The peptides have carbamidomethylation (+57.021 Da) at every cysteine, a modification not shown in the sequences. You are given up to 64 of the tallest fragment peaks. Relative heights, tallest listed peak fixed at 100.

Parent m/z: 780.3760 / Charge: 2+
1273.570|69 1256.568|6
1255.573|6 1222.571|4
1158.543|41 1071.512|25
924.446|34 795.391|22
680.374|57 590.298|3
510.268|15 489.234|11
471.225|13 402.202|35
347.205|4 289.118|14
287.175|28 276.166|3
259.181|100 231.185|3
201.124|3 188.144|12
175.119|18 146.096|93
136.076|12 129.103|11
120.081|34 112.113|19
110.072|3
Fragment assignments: 175.119: y1 +R | 276.166: y2 +T | 347.205: y3 +A | 510.268: y4 +Y | 680.374: y6 +GI | 795.391: y7 +D | 924.446: y8 +E | 1071.512: y9 +F | 1158.543: y10 +S | 1273.570: y11 +D | 287.175: b2 +(+26)-IF | 402.202: b3 +D | 489.234: b4 +S | 1255.573: y11-H2O | 471.225: b4-H2O | 112.113: a1 | 259.181: a2 | 120.081: imm(F) | 136.076: imm(Y) | 1256.568: y11-H2O isotope
Peptide call: (+26)-IFDSFEDGIYATR, 70% or another sequence or form, 30%
Neutral mass: 1558.737 Da

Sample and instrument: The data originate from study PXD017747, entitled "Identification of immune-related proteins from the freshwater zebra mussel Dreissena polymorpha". The sample was taken from Dreissena polymorpha. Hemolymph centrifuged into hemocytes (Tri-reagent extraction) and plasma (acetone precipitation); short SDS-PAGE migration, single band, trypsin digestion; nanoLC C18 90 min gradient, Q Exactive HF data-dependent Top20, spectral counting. Protease: trypsin. Note that the instrument was Q Exactive HF.